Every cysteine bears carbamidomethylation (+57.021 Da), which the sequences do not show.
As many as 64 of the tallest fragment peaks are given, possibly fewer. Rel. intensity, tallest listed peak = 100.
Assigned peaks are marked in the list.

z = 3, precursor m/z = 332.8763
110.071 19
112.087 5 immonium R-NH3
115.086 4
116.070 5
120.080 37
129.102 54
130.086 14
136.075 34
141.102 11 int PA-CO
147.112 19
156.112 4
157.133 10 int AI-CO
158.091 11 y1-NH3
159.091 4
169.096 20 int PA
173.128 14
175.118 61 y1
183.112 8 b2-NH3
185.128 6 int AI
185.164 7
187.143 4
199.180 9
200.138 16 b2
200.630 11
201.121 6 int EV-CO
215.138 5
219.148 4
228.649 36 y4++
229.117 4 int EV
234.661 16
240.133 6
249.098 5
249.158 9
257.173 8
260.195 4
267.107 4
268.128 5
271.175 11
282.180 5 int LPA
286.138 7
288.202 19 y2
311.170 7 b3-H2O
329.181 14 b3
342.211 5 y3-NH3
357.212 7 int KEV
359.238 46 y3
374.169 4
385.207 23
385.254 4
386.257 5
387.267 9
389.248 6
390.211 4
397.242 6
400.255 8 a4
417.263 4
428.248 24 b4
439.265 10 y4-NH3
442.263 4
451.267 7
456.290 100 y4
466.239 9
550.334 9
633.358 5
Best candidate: AKEVLPAIR - 99%
Mods: none
Chemical formula: C45H81N13O12
Calculated mass: 995.6128 Da
Protein: Sulfhydryl oxidase 1 (QSOX1, O00391)
Protein's organism: Homo sapiens
Precursor neutral mass: 995.607 Da

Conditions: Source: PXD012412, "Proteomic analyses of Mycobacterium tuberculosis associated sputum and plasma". Organisms in this study: Mycobacterium tuberculosis and Homo sapiens. Experimental condition: extract: FASP tryptic digest. The digesting enzyme was trypsin. How were the spectra acquired? On Q Exactive, using HCD.